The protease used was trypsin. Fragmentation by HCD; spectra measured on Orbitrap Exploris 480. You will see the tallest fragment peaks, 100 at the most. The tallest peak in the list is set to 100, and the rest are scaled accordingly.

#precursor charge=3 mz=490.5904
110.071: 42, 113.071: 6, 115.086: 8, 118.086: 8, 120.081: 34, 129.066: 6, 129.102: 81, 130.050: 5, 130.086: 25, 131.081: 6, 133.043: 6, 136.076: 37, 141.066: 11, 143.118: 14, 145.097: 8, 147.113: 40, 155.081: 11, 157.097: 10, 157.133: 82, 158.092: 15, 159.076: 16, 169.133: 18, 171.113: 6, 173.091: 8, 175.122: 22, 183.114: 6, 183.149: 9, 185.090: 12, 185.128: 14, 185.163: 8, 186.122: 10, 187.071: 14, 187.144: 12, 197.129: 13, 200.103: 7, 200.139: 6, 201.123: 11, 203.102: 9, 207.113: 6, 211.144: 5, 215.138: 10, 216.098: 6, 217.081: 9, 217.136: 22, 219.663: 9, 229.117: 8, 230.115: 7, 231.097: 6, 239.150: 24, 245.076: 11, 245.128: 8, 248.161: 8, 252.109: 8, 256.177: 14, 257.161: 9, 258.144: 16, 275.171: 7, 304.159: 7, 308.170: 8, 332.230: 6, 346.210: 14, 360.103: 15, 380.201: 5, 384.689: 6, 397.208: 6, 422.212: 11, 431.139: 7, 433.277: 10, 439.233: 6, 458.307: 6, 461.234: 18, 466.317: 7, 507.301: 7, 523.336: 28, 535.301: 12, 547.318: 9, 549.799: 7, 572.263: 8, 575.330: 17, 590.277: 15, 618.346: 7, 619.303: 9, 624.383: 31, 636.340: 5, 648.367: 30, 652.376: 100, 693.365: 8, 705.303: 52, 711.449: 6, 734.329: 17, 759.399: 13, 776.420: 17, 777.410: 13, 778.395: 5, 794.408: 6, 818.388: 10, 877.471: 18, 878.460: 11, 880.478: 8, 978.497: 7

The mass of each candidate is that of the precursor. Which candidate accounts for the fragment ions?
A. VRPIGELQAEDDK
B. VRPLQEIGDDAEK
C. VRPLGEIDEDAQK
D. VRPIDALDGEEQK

The answer is C, VRPLGEIDEDAQK.

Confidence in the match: 99%
Annotation: 147.11 -> y1, 275.17 -> y2, 346.21 -> y3, 461.23 -> y4, 590.28 -> y5, 705.30 -> y6, 818.39 -> y7, 256.18 -> b2, 466.32 -> b4, 523.34 -> b5, 652.38 -> b6, 129.10 -> y1-H2O, 130.09 -> y1-NH3, 257.16 -> y2-H2O, 258.14 -> y2-NH3, 572.26 -> y5-H2O, 239.15 -> b2-NH3, 120.08 -> b2-NH3²⁺, 624.38 -> a6, 360.10 -> DED internal, 397.21 -> PLGE internal, 431.14 -> DEDA internal